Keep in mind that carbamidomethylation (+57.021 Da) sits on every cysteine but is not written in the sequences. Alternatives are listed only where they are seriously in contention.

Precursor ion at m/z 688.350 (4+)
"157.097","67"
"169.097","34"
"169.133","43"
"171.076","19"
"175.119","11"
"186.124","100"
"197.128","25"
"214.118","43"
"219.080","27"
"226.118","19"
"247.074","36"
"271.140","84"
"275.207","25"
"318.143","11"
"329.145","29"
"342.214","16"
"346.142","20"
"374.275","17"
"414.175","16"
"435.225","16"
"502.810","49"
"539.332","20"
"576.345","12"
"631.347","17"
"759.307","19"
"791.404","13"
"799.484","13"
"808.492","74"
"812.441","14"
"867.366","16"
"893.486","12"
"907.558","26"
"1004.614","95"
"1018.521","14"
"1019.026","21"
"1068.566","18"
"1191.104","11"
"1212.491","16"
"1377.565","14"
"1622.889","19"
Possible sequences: {"GVNVDMVFEHPGESTFPVSTFVVKK": "90%"}
Modifications: none; Formula: C126H192N30O37S; Calculated monoisotopic mass: 2749.3785 Da; Explained intensity: 77%; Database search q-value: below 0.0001; Protein's organism: Ruegeria pomeroyi; Observed mass: 2749.371 Da
Ion assignments:
186.124: int. VN-CO
1004.614: y9+
271.140: b3+
808.492: y7+
157.097: b2+
502.810: y9++
214.118: int. VN
169.133: int. PV-CO
247.074: int. DM
329.145: int. NVD
219.080: int. DM-CO
907.558: y8+
275.207: y2+
197.128: int. PV
1019.026: y18++ isotope
346.142: int. VDM
1622.889: y15+
631.347: int. PVSTFV
374.275: y3+
435.225: int. VSTF
414.175: int. FEH
1018.521: y18++
576.345: y10++
1191.104: y21++

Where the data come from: The study covers Alteromonas macleodii and Ruegeria pomeroyi DSS-3. Sample conditions: strain: DSS-3; material: cells; medium: acetate. The enzyme used for digestion was trypsin. Instrument = Orbitrap Fusion.